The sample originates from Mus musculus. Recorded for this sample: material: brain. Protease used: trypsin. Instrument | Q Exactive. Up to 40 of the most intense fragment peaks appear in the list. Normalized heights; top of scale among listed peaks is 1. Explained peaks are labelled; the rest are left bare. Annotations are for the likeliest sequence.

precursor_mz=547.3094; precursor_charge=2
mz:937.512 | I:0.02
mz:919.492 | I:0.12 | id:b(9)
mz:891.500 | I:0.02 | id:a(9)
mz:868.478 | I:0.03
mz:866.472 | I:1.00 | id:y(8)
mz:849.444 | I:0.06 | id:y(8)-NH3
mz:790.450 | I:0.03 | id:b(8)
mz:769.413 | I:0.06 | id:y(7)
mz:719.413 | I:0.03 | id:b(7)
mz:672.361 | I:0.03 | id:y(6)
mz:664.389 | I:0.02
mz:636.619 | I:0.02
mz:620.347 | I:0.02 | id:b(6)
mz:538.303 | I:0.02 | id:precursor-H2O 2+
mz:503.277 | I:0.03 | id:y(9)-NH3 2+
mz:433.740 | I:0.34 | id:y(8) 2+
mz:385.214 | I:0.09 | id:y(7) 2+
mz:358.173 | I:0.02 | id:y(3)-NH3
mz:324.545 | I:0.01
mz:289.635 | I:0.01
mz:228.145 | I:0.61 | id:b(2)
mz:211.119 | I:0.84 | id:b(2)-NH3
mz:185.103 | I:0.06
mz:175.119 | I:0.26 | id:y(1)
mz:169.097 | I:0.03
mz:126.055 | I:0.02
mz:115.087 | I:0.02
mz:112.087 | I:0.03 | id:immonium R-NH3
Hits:
1) ARPPPTVAER, probability 99%
Elemental formula: C47H80N16O14
Monoisotopic mass: 1092.6040 Da
Precursor mass error: +0.2 ppm
Matched intensity: 94%
Bonds covered: 7 of 9
Source protein: BTB/POZ domain-containing protein 17 (Btbd17, Q9DB72)
Position in protein: 241-250
Precursor neutral mass: 1092.604 Da
Residues whose order the peaks leave open: A1-R2, P5-T6